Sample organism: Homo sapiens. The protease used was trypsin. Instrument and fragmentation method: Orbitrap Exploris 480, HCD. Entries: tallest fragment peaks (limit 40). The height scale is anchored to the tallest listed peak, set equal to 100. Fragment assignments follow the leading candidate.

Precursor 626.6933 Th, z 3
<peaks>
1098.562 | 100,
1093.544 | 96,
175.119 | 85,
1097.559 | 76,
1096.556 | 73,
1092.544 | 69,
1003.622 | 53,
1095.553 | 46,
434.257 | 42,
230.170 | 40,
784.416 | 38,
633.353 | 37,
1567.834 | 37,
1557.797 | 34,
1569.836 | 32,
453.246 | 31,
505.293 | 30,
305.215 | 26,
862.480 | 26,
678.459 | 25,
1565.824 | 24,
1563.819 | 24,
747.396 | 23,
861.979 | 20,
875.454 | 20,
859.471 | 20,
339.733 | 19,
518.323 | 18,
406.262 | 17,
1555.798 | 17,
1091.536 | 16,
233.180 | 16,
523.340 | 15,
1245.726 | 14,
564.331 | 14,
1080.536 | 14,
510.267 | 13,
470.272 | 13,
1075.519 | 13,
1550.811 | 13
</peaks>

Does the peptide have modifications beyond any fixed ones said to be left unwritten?
Yes, it carries a TMTpro tag on the N-terminus and a TMTpro tag on K9.

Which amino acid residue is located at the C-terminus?
R, that is, arginine.

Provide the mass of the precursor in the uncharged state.
That works out to 1877.058 Da: (m/z − 1.00728) × 3.

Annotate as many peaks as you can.
y1 at 175.119; y3 at 678.459; y3(2+) at 339.733; y6 at 1003.622; y8 at 1245.726; b1 at 434.257; b2 at 505.293; b3 at 633.353; b4 at 747.396; b5 at 875.454; a1 at 406.262; NQPI internal at 453.246; tag ion at 305.215

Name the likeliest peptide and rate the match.
* [TMTpro]-EAQNQPIDK[TMTpro]AR (99%)